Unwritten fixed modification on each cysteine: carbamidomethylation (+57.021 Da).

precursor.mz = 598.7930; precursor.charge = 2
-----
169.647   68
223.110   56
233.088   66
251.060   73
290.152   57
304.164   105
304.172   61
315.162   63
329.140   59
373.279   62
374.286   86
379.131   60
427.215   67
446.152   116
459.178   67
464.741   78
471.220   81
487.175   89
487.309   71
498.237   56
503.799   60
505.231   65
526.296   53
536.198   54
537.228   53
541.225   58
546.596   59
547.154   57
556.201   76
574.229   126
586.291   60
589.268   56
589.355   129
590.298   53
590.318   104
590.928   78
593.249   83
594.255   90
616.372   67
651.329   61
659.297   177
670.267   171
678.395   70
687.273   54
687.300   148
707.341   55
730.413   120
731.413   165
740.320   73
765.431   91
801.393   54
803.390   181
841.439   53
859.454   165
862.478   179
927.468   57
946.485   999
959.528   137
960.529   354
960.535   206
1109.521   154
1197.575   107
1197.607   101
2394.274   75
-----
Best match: SYSENDQIIK [near certain]
Modifications: none | Elemental formula: C51H81N13O20 | Monoisotopic mass: 1195.5721 Da | From protein: E3 ubiquitin-protein ligase pub1 (pub1, Q92462) | Protein positions: 665-674 | Precursor neutral mass: 1195.571 Da | Stretches of unproven order: S1-Y2, D6-Q7, I8-K10
Ion assignments: 373.279 -> y(3) | 616.372 -> y(5) | 730.413 -> y(6) | 859.454 -> y(7) | 946.485 -> y(8) | 841.439 -> y(7)-18 | 464.741 -> y(8)-18(2+) | 233.088 -> b(2)-18 | 223.110 -> a(2) | 446.152 -> int(SEND) | 471.220 -> int(NDQI)
Probably mixed in: HTPPSGSIFVR/2 at m/z 599.32, with 678.395 -> y(6) | 765.431 -> y(7) | 862.478 -> y(8) | 959.528 -> y(9)

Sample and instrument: This sample is of Schizosaccharomyces pombe 927 origin. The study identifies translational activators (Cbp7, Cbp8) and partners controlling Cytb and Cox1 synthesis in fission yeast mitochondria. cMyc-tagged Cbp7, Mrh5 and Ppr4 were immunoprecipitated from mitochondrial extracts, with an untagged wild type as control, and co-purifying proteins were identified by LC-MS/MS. Sample conditions: material: mitochondria; extract: anti-cMyc immunoprecipitate. Peptides were generated by digestion with trypsin. Which instrument? timsTOF Pro.